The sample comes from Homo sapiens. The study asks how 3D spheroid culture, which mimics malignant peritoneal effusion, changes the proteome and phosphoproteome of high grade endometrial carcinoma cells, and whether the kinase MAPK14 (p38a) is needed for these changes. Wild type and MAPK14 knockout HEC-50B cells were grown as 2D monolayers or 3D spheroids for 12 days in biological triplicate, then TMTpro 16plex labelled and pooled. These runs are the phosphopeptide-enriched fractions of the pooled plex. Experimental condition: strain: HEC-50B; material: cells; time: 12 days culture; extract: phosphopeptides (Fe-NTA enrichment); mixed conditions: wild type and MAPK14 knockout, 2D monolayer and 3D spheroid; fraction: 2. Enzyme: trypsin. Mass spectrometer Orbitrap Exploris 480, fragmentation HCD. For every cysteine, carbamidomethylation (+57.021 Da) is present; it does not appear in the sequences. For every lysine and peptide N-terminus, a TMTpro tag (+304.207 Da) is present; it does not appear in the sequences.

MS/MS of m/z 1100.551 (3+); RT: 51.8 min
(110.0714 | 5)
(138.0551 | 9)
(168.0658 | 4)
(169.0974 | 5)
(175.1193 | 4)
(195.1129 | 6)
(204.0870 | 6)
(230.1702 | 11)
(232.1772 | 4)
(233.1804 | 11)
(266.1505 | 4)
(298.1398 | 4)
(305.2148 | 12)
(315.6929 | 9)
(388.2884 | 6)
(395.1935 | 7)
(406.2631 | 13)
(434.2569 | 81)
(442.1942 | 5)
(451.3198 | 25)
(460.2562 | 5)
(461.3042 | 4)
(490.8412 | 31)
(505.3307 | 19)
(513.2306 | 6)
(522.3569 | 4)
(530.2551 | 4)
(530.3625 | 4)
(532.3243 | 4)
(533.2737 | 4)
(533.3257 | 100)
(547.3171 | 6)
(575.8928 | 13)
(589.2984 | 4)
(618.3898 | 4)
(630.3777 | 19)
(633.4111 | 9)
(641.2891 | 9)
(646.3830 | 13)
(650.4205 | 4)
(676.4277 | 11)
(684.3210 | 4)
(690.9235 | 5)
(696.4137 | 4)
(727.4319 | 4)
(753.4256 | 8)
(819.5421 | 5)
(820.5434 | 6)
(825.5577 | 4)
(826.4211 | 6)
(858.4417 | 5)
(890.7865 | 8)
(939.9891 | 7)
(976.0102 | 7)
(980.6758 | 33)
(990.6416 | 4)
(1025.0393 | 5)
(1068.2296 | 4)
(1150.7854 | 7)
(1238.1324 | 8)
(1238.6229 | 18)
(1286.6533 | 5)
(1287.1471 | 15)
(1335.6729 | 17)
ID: EVPPPPAEES[+79.9663]EEEDDDGLPKK
How sure: 0.90
Modifications: phosphorylation on S10; Molecular formula: C122[13C]21H227N26[15N]6O53P; Calculated monoisotopic mass: 3298.6316 Da; Share of listed intensity explained: 61%; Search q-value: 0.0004; Protein: Anthrax toxin receptor 1 (ANTXR1, Q9H6X2); Location: 353-373; Protein's organism: Homo sapiens; Order not shown by the fragments: P5-D14, G17-L18, P19-K20
Matched peaks:
(110.0714 | 5) <none>
(138.0551 | 9) <none>
(168.0658 | 4) <none>
(169.0974 | 5) <internal-PA>
(175.1193 | 4) <none>
(195.1129 | 6) <internal-PP>
(204.0870 | 6) <none>
(230.1702 | 11) <none>
(232.1772 | 4) <none>
(233.1804 | 11) <none>
(266.1505 | 4) <internal-PPA>
(298.1398 | 4) <internal-PAE>
(305.2148 | 12) <whole tag>
(315.6929 | 9) <none>
(388.2884 | 6) <none>
(395.1935 | 7) <internal-PPAE>
(406.2631 | 13) <a1>
(434.2569 | 81) <b1>
(442.1942 | 5) <none>
(451.3198 | 25) <y1>
(460.2562 | 5) <internal-PPPPA>
(461.3042 | 4) <none>
(490.8412 | 31) <y3^2+>
(505.3307 | 19) <a2>
(513.2306 | 6) <none>
(522.3569 | 4) <none>
(530.2551 | 4) <none>
(530.3625 | 4) <internal-PK>
(532.3243 | 4) <none>
(533.2737 | 4) <none>
(533.3257 | 100) <b2>
(547.3171 | 6) <none>
(575.8928 | 13) <y5^2+>
(589.2984 | 4) <internal-PPPPAE>
(618.3898 | 4) <none>
(630.3777 | 19) <b3>
(633.4111 | 9) <y6^2+>
(641.2891 | 9) <none>
(646.3830 | 13) <none>
(650.4205 | 4) <none>
(676.4277 | 11) <none>
(684.3210 | 4) <none>
(690.9235 | 5) <y7^2+>
(696.4137 | 4) <none>
(727.4319 | 4) <b4>
(753.4256 | 8) <none>
(819.5421 | 5) <none>
(820.5434 | 6) <none>
(825.5577 | 4) <none>
(826.4211 | 6) <none>
(858.4417 | 5) <none>
(890.7865 | 8) <none>
(939.9891 | 7) <none>
(976.0102 | 7) <none>
(980.6758 | 33) <y3>
(990.6416 | 4) <none>
(1025.0393 | 5) <none>
(1068.2296 | 4) <none>
(1150.7854 | 7) <y5>
(1238.1324 | 8) <y17-H3PO4^2+>
(1238.6229 | 18) <none>
(1286.6533 | 5) <y18-H3PO4^2+>
(1287.1471 | 15) <none>
(1335.6729 | 17) <none>